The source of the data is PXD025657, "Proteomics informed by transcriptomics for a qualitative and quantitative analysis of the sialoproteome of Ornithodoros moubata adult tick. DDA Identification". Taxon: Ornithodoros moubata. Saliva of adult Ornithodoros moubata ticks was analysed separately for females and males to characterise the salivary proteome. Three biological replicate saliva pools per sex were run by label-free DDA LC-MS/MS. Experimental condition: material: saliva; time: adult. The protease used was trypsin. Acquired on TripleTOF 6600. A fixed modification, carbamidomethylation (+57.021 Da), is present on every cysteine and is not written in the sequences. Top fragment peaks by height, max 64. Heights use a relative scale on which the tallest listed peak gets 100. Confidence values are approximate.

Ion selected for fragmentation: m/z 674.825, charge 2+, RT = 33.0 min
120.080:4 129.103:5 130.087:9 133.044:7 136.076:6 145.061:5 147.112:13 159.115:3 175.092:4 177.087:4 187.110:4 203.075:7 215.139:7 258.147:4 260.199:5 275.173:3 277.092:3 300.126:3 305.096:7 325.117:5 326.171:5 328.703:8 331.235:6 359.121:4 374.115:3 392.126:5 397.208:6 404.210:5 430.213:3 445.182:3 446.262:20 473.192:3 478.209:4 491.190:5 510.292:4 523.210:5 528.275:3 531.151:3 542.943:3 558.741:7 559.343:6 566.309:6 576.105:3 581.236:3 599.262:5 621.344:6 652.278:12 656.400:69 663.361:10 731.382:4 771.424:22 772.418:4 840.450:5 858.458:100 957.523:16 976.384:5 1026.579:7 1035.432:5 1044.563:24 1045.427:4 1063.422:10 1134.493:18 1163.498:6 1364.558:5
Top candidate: SGCSVSDPLDALK
Certainty: 99%
Elemental formula: C55H93N15O22S; Bonds covered: 11 of 12; Protein: Moubatin (Q04669); Organism: Ornithodoros moubata; Peptide ends: one end was not made by the enzyme
Annotated peaks:
* 858.458 = y(8)
* 656.400 = y(6)
* 1044.563 = y(10)
* 771.424 = y(7)
* 446.262 = y(4)
* 957.523 = y(9)
* 147.112 = y(1)
* 130.087 = y(1)-NH3
* 328.703 = y(6) 2+
* 305.096 = b(3)
* 133.044 = imm C(cam)
* 559.343 = y(5)
* 397.208 = int. PLDA
* 331.235 = y(3)
* 129.103 = y(1)-H2O
* 840.450 = y(8)-H2O
* 145.061 = b(2)
* 260.199 = y(2)
* 326.171 = int. DPL
* 392.126 = b(4)
* 491.190 = b(5)
* 187.110 = int. SV
* 510.292 = int. PLDAL
* 159.115 = int. SV-CO
* 277.092 = a(3)
* 374.115 = b(4)-H2O